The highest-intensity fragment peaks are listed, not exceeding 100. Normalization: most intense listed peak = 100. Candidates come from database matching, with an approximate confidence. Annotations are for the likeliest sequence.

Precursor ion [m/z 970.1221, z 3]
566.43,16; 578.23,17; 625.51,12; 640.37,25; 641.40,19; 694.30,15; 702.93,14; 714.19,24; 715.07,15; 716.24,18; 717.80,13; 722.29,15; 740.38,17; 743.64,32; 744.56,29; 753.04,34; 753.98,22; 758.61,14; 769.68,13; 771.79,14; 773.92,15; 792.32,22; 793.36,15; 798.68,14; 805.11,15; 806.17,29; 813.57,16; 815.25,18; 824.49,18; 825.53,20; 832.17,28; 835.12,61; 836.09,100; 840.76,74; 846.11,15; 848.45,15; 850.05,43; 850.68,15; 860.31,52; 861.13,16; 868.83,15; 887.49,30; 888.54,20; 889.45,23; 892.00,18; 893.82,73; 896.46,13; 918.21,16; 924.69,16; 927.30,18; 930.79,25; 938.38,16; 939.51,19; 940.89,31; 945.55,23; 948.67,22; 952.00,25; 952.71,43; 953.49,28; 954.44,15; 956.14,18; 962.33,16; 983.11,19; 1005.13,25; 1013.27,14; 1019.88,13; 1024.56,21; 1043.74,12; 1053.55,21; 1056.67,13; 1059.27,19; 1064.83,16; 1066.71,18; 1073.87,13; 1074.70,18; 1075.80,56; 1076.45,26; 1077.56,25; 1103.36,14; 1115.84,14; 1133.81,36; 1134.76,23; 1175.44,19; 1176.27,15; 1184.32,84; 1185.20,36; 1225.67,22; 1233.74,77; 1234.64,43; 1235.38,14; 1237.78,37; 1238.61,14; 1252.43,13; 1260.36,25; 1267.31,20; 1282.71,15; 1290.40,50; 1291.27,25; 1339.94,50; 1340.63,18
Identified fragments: y6 792.32, y6 M+1 793.36, y13^2 813.57, b15^2 832.17, y23^3 893.82, y15^2 939.51, b17^2 945.55, y16^2 983.11, b19^2 1059.27, y18^2 1075.80, b20^2 1115.84, y19^2 or y9 1133.81, y20^2 1184.32, y21^2 1233.74, y22^2 1290.40, y23^2 1339.94
Proposed sequence: VMVIVTDGESHDNHQLNQVIQDC[Carbamidomethyl]EK
Match confidence: 0.99
Other possibilities: -
Molecular formula: C120H194N36O44S2; Calculated monoisotopic mass: 2907.3491 Da; Share of listed intensity explained: 24%; Protein match: Integrin alpha-1 (ITGA1, F6SHD8); Protein's organism: Equus caballus; Observed mass: 2907.344 Da; Order taken from the database: V1-M2, T6-D7, G8-E9, H11-D12, N13-Q15, L16-N17, Q18-V19, Q21-K25

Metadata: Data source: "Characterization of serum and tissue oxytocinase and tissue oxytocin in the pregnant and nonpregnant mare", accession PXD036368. Taxon: Equus caballus. Protein digestion was performed with trypsin. Instrument used: Orbitrap Fusion. Low-resolution MS/MS; allow 0.5 m/z on fragment masses.